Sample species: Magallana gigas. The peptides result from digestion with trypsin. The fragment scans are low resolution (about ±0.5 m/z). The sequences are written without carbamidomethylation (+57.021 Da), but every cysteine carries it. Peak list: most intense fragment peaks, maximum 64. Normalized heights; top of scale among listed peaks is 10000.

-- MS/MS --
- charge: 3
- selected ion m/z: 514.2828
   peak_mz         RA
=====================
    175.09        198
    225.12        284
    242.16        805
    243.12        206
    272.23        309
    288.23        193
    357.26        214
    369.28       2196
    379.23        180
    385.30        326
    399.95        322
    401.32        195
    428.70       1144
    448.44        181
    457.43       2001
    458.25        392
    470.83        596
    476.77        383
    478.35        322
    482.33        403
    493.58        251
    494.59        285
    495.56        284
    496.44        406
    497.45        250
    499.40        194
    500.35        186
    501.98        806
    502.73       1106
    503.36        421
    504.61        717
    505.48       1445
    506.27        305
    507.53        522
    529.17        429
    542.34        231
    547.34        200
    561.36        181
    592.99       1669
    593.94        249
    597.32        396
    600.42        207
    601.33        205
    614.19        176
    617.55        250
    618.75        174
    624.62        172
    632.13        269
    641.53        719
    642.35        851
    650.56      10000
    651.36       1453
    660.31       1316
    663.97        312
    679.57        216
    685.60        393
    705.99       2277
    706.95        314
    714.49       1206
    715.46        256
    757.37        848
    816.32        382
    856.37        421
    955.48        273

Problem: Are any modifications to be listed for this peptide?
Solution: Nope.

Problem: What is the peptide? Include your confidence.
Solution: LQDTKPEEAQIIR
ID confidence: 0.99

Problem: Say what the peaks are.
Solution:
b2-NH3	225.12
b2	242.16
b3	357.26
y8(2+)	478.35
y9(2+)	542.34
y10(2+)	592.99
y5	600.42
y11(2+)	650.56
y12(2+)	714.49
y8	955.48

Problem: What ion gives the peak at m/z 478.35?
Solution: m/z 478.35 is assigned as y8(2+), that is, the last 8 residues (PEEAQIIR), charge 2+.

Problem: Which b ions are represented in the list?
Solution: b2 and b3.